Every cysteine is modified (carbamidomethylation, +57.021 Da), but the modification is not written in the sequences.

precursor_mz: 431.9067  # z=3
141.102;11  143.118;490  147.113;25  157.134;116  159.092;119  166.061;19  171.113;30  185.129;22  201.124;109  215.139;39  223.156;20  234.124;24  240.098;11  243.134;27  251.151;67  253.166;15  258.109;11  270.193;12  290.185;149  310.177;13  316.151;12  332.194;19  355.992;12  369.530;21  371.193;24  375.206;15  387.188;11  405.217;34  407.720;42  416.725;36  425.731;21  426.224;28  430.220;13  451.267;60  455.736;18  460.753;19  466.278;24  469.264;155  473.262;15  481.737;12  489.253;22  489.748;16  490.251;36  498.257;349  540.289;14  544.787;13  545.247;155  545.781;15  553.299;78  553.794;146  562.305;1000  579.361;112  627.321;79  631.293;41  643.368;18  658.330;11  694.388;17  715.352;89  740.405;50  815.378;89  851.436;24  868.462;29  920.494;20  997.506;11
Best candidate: GIWSRDIRYK 0.99
PTMs: none | Formula: C59H92N18O15 | Theoretical neutral mass: 1292.6990 Da | Error: -0.5 ppm | Share of listed intensity explained: 62%
Peaks accounted for: a2+ = 143.12, y1+ = 147.11, Imm-W = 159.09, b2+ = 171.11, internal-IR = 270.19, y4++ = 290.19, y2+ = 310.18, y8+++ = 375.21, internal-WSR = 430.22, y7-NH3++ = 460.75, y3+ = 466.28, y7++ = 469.26, internal-WSRD = 545.25, y8-H2O++ = 553.30, y8-NH3++ = 553.79, y8++ = 562.31, y4+ = 579.36, y5+ = 694.39, b6+ = 715.35, y7-NH3+ = 920.49

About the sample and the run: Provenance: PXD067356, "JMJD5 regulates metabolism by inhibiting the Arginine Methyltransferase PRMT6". Species listed for the study: Homo sapiens and Mus musculus. The digestion used trypsin. Mass spectrometer: Orbitrap Fusion Lumos. Fragmentation method: HCD.